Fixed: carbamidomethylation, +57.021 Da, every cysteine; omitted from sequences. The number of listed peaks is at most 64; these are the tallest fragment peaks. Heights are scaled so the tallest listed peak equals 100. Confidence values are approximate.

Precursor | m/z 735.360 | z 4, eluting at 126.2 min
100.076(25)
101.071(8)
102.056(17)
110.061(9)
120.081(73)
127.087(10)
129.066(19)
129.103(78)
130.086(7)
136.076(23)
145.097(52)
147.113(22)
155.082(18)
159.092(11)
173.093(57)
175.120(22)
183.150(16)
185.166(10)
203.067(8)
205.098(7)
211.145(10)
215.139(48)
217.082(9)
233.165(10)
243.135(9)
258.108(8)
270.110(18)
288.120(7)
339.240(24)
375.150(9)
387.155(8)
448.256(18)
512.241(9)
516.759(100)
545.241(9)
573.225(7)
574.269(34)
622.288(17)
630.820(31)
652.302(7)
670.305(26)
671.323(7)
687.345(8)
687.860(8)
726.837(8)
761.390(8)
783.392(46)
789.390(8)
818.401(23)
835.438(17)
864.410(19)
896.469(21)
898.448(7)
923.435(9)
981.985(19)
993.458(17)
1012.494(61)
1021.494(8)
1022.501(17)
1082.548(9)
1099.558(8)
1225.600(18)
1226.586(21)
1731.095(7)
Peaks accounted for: y(1) 175.120, y(4) 448.256, y(9)²⁺ 516.759, y(10)²⁺ 574.269, y(11)²⁺ 630.820, y(12)²⁺ 687.345, y(14)²⁺ 818.401, b(2) 173.093, b(3) 288.120, b(4) 375.150, b(10) 1012.494, b(12)²⁺ 652.302, y(11)-NH3²⁺ 622.288, b(2)-H2O 155.082, b(3)-H2O 270.110, a(2) 145.097, internal PL-CO 183.150, internal DS 203.067, internal PL 211.145, internal TD 217.082, internal PLK 339.240, Imm-Q 101.071, Imm-E 102.056, Imm-F 120.081, Imm-Y 136.076
Assignment: ATDSSDPLKPYQDFIIDSREPDATTR
Estimated probability: 0.90
Modified residues: none
Elemental formula: C126H196N34O47
Organism: Homo sapiens
Measured neutral mass: 2937.411 Da
Order taken from the database: A1-T2, S5-P10, Y11-Q12, D13-F14, S18-D22, A23-T25

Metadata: Taxon: Homo sapiens. Recorded for this sample: material: cell line. Proteolysis was carried out with trypsin. Fragmentation was carried out by HCD.